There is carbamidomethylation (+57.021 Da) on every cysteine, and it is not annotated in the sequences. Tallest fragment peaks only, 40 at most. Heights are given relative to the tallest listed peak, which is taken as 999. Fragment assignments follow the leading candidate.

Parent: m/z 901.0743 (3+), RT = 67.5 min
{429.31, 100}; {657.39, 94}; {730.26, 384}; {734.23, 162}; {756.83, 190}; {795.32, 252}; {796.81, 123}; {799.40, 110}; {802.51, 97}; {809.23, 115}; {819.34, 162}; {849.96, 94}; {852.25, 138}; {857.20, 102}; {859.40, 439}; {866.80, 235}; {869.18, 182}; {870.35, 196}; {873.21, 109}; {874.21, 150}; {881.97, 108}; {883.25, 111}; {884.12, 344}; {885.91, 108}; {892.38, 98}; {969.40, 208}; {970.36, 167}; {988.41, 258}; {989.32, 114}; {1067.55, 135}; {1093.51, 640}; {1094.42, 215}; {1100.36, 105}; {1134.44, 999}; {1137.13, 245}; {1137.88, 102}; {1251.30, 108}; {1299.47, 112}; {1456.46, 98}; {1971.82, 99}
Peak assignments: y6 (730.26) | y7 (859.40) | y8 (988.41) | y13++ (802.51) | y14++ (866.80) | y19++ (1093.51) | y20++ (1137.13) | y22++ (1251.30) | b4 (429.31) | b8 (799.40) | b9 (870.35) | b10 (969.40) | b16++ (857.20) | b18 (1971.82) | b9-H2O (852.25) | b14-H2O++ (734.23) | y8 isotope (989.32)
Shortlist:
  SLDLSPDAAVEEEEEVEEPEVEEK (prob. 90%)
Modified residues: none; Calculated mass: 2700.2025 Da; Matched intensity: 47%; Bond coverage: 10 of 23; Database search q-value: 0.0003

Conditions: Digestion protease: trypsin. These are CID spectra. Fragment m/z values are accurate only to about 0.5.